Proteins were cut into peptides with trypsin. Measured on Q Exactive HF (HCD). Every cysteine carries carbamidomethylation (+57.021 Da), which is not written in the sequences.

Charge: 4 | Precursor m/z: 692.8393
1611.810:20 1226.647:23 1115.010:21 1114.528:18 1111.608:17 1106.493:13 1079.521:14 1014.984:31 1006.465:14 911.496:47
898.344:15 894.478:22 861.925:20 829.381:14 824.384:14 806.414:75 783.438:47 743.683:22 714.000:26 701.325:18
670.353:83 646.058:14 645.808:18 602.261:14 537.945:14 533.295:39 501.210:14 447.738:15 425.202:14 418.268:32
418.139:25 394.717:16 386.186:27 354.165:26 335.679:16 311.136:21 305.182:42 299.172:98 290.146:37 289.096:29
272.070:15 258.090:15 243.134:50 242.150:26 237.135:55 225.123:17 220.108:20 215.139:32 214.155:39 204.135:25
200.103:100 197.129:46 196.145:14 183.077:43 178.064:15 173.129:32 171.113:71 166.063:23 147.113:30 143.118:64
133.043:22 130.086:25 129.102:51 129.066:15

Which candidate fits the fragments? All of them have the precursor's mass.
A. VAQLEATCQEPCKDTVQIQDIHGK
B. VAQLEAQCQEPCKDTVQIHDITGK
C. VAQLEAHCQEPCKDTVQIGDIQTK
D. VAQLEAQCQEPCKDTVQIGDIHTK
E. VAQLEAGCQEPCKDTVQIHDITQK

Best fit: B

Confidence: 0.99
Explained peaks: 129.102 (y1-H2O), 130.086 (y1-NH3), 133.043 (imm(C(cam))), 143.118 (a2), 147.113 (y1), 171.113 (b2), 197.129 (internal IT-H2O), 200.103 (internal AQ), 204.135 (y2), 214.155 (internal QL-CO), 215.139 (internal IT), 225.123 (internal LE-H2O), 242.150 (internal QL), 243.134 (internal LE), 258.090 (internal PC), 289.096 (internal QC), 299.172 (b3), 305.182 (y3), 335.679 (y6^2), 386.186 (internal PCK), 418.139 (internal CQE), 418.268 (y4), 447.738 (y8-NH3^2), 501.210 (internal PCKD), 533.295 (y5), 537.945 (y14^3), 602.261 (internal PCKDT), 670.353 (y6), 701.325 (internal PCKDTV), 783.438 (y7), 806.414 (y14^2), 861.925 (y15-H2O^2), 894.478 (y8-NH3), 911.496 (y8), 1006.465 (y17-NH3^2), 1014.984 (y17^2), 1111.608 (y10), 1114.528 (y19^2), 1226.647 (y11), 1611.810 (y14)